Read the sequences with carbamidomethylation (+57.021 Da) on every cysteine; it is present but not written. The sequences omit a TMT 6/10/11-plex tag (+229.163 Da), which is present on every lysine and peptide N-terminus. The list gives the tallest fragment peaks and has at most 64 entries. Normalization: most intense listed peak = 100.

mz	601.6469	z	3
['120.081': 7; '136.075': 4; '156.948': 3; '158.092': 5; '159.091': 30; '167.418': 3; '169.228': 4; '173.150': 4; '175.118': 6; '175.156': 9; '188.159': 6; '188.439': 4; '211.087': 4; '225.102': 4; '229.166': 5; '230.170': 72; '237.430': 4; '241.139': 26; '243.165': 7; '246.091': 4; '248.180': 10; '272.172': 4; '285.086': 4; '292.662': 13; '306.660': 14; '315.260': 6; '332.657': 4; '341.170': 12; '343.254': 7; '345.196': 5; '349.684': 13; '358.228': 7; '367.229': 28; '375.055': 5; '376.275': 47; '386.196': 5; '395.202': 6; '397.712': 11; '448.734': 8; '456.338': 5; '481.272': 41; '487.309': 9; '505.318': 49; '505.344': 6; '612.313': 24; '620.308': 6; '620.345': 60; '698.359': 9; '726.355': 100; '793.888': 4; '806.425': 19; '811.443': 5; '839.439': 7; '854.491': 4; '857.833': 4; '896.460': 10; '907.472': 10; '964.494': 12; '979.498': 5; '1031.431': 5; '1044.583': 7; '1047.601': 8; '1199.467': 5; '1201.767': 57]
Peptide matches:
1. HNMNIGTWDEK - 99%
Modified residues: only the fixed ones | Elemental formula: C73[13C]8H125N19[15N]2O23S | Calculated mass: 1801.9187 Da | Mass error: +0.1 ppm | From protein: YTH domain-containing family protein 3 (Ythdf3, Q8BYK6) | Protein positions: 272-282 | Residues the ladder does not order: none
Peak assignments: y1 +K 376.28 | y2 +E 505.32 | y3 +D 620.35 | y4 +W 806.43 | y5 +T 907.47 | y6 +G 964.49 | b1 +H 367.23 | b2 +N 481.27 | b2²⁺ 241.14 | b3 +M 612.31 | b3²⁺ 306.66 | b4 +N 726.36 | b5 +I 839.44 | b6 +G 896.46 | b6²⁺ 448.73 | y2-H2O 487.31 | y4-NH3²⁺ 395.20 | b7-H2O 979.50 | a4 698.36 | a5 811.44 | int NM 246.09 | immonium W 159.09 | whole tag 230.17

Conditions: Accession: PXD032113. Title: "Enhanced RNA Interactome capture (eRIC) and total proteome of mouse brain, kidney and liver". Organism(s): Mus musculus. The proteins underwent trypsin digestion. The measurements were made on Orbitrap Fusion Lumos.